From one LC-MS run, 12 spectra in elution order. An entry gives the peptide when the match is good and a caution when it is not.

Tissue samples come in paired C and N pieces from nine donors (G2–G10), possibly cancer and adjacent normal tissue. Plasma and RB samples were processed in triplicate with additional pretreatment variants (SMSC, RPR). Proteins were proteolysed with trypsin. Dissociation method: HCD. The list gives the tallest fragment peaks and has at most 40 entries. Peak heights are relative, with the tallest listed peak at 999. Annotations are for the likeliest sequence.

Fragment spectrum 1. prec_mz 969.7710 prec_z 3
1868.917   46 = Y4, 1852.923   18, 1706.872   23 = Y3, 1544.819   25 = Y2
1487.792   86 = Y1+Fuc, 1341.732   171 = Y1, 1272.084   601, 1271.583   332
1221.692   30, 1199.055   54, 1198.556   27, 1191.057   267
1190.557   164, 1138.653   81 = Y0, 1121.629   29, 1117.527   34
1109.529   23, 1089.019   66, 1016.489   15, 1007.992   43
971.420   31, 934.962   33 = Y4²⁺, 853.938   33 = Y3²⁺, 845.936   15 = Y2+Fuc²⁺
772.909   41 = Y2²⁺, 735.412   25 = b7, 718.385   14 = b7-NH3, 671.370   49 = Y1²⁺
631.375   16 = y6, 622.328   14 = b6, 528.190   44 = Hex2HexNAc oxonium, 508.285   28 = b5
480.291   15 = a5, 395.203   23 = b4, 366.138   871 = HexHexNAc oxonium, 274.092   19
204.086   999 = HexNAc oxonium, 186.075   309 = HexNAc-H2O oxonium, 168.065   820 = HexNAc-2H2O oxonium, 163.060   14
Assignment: GVTHLN[+1768.6395]ISGLK [90%]
Precursor error: +0.4 ppm

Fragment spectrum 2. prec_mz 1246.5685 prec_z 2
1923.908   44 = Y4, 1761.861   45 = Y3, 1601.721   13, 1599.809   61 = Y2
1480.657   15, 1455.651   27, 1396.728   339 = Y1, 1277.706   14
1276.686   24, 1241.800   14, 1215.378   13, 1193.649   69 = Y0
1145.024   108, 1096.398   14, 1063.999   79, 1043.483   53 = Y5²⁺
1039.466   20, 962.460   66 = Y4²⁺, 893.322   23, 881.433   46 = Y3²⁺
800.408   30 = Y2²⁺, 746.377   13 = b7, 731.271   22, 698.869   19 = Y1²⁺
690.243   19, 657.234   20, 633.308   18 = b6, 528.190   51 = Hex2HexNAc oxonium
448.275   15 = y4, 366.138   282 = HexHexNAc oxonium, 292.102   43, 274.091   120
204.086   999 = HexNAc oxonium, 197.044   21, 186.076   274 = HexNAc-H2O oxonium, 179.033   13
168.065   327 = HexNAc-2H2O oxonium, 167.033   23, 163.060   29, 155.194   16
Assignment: VFGSQNLTTVK plus an N-glycan near 1298 Da; its composition is open [90%]

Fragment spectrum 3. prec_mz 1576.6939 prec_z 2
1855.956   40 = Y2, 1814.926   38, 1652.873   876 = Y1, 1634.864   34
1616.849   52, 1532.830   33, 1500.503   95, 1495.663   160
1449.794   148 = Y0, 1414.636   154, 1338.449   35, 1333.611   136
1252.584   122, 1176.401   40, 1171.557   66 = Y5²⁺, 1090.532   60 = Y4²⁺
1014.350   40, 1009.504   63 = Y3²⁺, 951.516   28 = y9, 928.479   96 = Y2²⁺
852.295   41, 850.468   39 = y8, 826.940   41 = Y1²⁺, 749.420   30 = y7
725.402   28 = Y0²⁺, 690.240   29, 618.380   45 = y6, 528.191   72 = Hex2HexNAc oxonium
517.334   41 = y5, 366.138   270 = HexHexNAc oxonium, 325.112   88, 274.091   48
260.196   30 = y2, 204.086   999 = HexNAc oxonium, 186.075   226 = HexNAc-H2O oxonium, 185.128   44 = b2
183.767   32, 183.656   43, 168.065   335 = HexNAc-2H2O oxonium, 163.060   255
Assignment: LAVTNTTMTGTVLK carrying about 1703 Da of N-glycan of unsettled composition [90%]

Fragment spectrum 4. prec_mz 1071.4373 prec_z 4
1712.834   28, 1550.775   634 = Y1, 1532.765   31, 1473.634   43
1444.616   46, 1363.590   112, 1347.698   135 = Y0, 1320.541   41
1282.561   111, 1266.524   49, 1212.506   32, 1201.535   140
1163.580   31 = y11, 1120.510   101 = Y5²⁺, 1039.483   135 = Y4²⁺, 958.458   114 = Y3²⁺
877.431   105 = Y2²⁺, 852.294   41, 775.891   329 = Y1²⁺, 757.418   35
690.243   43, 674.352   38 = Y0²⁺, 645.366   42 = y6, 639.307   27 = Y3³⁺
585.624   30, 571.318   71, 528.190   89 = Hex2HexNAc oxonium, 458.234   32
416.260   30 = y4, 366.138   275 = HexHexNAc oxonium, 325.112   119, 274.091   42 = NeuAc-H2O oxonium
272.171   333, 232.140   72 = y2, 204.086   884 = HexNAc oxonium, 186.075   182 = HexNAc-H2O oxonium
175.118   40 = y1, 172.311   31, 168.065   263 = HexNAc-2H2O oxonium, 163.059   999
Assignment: ALGFEN[+2935.0368]ATQALGR [90%]
Precursor error: -2.6 ppm

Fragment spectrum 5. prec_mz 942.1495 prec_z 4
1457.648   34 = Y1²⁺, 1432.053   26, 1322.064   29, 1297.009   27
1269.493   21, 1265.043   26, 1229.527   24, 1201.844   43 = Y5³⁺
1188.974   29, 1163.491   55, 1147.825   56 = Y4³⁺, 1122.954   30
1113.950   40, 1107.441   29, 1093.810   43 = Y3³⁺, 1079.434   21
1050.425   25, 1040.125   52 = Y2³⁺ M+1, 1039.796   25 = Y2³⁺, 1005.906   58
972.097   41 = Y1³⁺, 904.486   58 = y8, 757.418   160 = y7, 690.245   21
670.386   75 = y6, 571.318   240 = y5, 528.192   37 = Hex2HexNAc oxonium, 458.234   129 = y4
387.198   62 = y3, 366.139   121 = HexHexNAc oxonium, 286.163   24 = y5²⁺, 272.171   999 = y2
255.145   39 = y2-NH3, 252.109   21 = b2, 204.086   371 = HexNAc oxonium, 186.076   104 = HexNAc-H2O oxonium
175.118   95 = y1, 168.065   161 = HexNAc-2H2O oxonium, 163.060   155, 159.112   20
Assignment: HNN[+1054.3700]DTQHIWESDSNEFSVIADPR [90%]
Precursor error: -0.5 ppm

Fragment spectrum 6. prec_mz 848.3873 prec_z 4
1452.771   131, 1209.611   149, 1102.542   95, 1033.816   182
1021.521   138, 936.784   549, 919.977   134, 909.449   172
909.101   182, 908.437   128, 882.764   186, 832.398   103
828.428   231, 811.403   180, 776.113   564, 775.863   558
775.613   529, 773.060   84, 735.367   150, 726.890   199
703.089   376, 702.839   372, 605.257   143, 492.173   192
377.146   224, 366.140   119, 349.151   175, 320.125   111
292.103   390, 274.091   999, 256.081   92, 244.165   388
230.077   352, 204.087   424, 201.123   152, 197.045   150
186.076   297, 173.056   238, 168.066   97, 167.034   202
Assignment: unknown

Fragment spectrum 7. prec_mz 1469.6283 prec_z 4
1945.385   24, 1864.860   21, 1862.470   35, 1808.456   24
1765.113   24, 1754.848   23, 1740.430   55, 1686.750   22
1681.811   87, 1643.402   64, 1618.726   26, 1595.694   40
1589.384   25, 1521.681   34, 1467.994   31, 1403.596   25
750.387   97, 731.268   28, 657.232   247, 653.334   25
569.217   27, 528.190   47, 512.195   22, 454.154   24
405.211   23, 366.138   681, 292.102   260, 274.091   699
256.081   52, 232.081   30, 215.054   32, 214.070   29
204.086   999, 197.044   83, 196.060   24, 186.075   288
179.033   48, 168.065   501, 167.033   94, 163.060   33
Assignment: not identified

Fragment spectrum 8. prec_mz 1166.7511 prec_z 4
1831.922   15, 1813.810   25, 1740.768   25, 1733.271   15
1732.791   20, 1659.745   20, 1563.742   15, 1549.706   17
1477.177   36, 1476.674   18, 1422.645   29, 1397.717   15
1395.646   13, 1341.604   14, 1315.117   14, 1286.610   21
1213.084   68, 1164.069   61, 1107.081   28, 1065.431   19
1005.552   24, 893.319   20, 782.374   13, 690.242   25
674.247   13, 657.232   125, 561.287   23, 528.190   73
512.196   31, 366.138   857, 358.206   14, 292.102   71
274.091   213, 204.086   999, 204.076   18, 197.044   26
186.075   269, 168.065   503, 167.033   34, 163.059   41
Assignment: unknown

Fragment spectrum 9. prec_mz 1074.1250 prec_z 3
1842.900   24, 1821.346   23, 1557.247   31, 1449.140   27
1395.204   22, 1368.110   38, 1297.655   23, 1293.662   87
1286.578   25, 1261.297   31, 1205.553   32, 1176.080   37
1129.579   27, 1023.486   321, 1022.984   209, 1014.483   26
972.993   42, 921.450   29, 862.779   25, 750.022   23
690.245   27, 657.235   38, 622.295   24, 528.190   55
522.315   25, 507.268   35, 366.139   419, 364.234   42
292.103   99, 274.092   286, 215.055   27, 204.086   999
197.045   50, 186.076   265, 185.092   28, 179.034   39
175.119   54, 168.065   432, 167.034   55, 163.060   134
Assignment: unidentified

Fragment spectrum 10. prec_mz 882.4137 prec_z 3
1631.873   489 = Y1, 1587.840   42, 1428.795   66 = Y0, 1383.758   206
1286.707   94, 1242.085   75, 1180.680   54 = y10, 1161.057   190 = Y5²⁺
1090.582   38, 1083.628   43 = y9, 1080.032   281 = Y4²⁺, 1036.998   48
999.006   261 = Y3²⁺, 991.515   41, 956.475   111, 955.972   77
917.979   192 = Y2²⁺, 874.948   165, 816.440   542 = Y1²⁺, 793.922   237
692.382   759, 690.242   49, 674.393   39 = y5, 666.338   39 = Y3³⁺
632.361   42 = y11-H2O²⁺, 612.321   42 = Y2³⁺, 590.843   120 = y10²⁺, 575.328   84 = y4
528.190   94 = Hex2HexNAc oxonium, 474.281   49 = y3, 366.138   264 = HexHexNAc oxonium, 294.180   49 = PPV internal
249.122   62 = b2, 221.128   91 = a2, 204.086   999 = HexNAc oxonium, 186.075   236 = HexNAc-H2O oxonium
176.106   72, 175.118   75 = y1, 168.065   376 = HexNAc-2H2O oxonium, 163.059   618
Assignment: FTPPVVN[+1216.4229]VTWLR [90%]
Precursor error: +1.5 ppm

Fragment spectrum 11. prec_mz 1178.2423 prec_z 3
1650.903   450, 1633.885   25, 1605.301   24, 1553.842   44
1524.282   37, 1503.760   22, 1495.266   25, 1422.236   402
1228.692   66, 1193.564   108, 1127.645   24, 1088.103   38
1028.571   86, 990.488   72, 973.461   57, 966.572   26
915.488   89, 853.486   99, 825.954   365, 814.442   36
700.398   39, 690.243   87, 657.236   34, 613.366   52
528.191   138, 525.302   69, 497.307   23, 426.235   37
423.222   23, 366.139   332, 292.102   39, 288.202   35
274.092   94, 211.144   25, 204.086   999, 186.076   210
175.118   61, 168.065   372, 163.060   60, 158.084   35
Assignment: no peptide assigned

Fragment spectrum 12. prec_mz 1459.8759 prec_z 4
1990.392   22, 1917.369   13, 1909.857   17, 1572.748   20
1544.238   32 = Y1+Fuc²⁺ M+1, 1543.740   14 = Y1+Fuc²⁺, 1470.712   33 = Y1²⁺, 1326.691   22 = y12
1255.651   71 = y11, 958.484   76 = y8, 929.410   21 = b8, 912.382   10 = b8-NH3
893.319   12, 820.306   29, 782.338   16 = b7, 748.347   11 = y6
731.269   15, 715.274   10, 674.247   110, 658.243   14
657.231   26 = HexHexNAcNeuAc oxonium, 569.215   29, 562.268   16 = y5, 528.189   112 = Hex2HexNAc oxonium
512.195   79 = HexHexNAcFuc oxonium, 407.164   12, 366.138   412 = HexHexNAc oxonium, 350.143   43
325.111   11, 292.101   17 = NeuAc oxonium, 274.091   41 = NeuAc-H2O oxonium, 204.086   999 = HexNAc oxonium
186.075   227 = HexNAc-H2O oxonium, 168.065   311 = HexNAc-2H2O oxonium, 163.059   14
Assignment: NPNNDQVFPNGTLAPSIPIWGGSWR carrying about 3098 Da of N-glycan of unsettled composition, taking the precursor as the M+1 isotope peak [90%]